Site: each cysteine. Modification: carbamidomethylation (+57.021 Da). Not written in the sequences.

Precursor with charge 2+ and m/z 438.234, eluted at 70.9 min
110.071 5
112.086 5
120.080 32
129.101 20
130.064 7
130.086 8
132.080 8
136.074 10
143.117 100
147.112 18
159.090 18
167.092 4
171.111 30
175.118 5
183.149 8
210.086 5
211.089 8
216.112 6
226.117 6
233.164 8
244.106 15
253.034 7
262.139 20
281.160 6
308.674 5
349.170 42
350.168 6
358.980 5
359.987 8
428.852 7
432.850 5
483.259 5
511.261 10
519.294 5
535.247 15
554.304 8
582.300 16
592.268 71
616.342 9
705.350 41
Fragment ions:
ion	m/z
y1	147.11
y2	262.14
y3	349.17
y4	535.25
y5	592.27
y6	705.35
b2	171.11
y1-H2O	129.10
y1-NH3	130.09
a2	143.12
int(GW-CO)	216.11
int(GW)	244.11
imm. W	159.09
Leading candidate: GLLGWSDK 99%
Molecular formula: C40H62N10O12; Monoisotopic mass: 874.4549 Da; Matched intensity: 66%; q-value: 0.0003; Measured neutral mass: 874.453 Da

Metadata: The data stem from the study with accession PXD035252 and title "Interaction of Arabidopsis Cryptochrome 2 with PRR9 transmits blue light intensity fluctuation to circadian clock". Origin (species): Arabidopsis thaliana. The study asks how blue light intensity reaches the Arabidopsis circadian clock, showing that CRY2 binds the clock protein PRR9 and limits its phosphorylation. Immunoprecipitation-mass spectrometry of PRR9-GFP from blue-light-exposed transgenic seedlings, in biological replicates, was used to map in vivo PRR9 phosphorylation sites. Experimental condition: genotype: PRR9:PRR9-GFP transgenic; material: seedlings; treatment: blue light 40 µmol m-2 s-1; time: 5 h blue light from ZT0 (ZT5); medium: MS medium with 3% sucrose; extract: GFP-Trap immunoprecipitation of PRR9-GFP, on-bead trypsin digest. The peptides result from digestion with trypsin. Peptides were fragmented with HCD and the spectra were recorded on Orbitrap Fusion Lumos.